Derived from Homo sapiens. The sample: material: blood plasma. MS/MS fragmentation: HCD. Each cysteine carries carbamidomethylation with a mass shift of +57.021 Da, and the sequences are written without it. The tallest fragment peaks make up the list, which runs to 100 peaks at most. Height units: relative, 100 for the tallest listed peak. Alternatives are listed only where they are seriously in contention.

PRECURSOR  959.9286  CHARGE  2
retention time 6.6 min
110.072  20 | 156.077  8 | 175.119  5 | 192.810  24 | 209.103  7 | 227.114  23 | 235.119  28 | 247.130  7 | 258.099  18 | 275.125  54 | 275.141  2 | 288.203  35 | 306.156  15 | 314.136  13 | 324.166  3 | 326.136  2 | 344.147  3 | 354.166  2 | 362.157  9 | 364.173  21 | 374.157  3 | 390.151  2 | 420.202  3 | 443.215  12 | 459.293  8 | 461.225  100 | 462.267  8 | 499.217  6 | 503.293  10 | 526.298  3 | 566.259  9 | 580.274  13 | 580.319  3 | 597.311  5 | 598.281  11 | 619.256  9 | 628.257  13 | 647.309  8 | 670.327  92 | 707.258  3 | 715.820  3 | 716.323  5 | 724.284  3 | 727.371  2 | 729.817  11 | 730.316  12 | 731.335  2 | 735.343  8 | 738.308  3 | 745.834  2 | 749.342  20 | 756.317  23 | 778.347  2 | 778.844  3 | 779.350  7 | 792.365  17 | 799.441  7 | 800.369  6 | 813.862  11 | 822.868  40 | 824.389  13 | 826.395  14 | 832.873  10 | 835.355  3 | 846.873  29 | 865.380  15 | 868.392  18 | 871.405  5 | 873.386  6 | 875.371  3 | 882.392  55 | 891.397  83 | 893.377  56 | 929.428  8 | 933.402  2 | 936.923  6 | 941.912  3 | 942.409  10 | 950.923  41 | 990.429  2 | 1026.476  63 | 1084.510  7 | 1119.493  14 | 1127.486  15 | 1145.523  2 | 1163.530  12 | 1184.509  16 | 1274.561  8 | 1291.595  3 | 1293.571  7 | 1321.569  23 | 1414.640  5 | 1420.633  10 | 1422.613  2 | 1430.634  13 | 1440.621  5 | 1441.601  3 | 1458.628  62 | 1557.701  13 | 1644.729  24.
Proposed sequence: HHSHEQHPHGHHPHAH (confidence 99%)
Mods: none | Formula: C82H107N35O21 | Explained intensity: 70% | Protein: Histidine-rich glycoprotein (HRG, P04196) | Location: 354-369 | Taxon: Homo sapiens | Residues the ladder does not order: none
Identified fragments:
110.072 → imm H
156.077 → y1
209.103 → y2-H2O
227.114 → y2
235.119 → internal HP
247.130 → a2
275.125 → b2
306.156 → internal PHA
344.147 → b3-H2O
362.157 → b3
364.173 → y3
443.215 → y4-H2O
461.225 → y4
499.217 → b4
566.259 → internal PHGHH
598.281 → y5
628.257 → b5
729.817 → b12 2+
730.316 → b12 2+ isotope
735.343 → y6
738.308 → b6-H2O
756.317 → b6
778.347 → b13 2+
778.844 → b13 2+ isotope
779.350 → y13 2+
792.365 → y7
813.862 → y14-H2O 2+
822.868 → y14 2+
846.873 → b14 2+
865.380 → a7
873.386 → b15-H2O 2+
875.371 → b7-H2O
882.392 → b15 2+
891.397 → y15 2+
893.377 → b7
929.428 → y8
950.923 → precursor-H2O 2+
990.429 → b8
1026.476 → y9
1127.486 → b9
1163.530 → y10
1184.509 → b10
1274.561 → y11-NH3
1291.595 → y11
1293.571 → a11
1321.569 → b11
1420.633 → y12
1430.634 → a12
1440.621 → b12-H2O
1441.601 → b12-NH3
1458.628 → b12
1557.701 → y13
1644.729 → y14